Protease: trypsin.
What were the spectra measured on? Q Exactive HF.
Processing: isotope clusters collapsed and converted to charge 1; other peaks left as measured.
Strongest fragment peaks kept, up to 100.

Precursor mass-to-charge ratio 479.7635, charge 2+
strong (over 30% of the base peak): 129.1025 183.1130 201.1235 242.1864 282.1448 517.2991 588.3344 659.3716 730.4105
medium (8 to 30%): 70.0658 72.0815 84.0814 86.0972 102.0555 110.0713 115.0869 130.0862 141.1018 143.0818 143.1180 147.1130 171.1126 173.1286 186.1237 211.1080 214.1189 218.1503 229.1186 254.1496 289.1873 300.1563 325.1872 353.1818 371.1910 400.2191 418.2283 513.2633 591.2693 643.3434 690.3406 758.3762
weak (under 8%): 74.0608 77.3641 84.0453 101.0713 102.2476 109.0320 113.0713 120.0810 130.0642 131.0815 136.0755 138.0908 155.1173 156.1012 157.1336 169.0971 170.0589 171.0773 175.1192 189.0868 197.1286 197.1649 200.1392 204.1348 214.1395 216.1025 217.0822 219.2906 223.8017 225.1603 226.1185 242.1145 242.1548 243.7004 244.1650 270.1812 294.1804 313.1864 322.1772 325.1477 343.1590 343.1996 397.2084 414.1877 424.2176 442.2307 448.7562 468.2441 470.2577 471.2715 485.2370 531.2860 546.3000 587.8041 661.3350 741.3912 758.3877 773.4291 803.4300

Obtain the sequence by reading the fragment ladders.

The precursor's neutral mass is 957.512 Da, given m/z 479.7635 and charge 2+.

y ions read from the C-terminal end; the starting point is water plus a proton (19.018):
y1 147.1130: +128.0952 = K
y2 218.1503: +71.0373 = A
y3 289.1873: +71.0370 = A
y4 418.2283: +129.0410 = E
y5 517.2991: +99.0708 = V
y6 588.3344: +71.0353 = A
y7 659.3716: +71.0372 = A
y8 730.4105: +71.0389 = A
Delta mass, final y ion to intact peptide (MH+): 228.11 = a mass that would fit D + L/I, or E + V, or M + P

b fragments, read from the N-terminus, starting with one proton (1.007):
b2 229.1186: +228.1113 = a mass that would fit D + L/I, or E + V, or M + P
b3 300.1563: +71.0377 = A
b4 371.1910: +71.0347 = A
b5 442.2307: +71.0397 = A

Reading, N- to C-terminus: <gap 228.1113>AAAVEAAK (unresolved stretches are given as masses).

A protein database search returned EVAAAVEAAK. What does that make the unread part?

228.1113 = EV (calculated 228.111)
Calculated mass 957.513 Da; observed 957.512 Da.

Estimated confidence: 99%
Identified fragments: 72.0815 imm V; 84.0453 imm E-H2O; 84.0814 imm K-NH3; 102.0555 a1; 115.0869 internal AA-CO; 129.1025 y1-H2O; 130.0862 y1-NH3; 143.0818 internal AA; 143.1180 internal VA-CO; 147.1130 y1; 171.1126 internal VA; 200.1392 y2-H2O; 201.1235 a2; 211.1080 b2-H2O; 214.1189 internal AAA; 218.1503 y2; 229.1186 b2; 282.1448 b3-H2O; 289.1873 y3; 300.1563 b3; 313.1864 internal VAAA; 343.1996 a4; 353.1818 b4-H2O; 371.1910 b4; 400.2191 y4-H2O; 418.2283 y4; 424.2176 b5-H2O; 442.2307 b5; 517.2991 y5; 588.3344 y6; 659.3716 y7; 730.4105 y8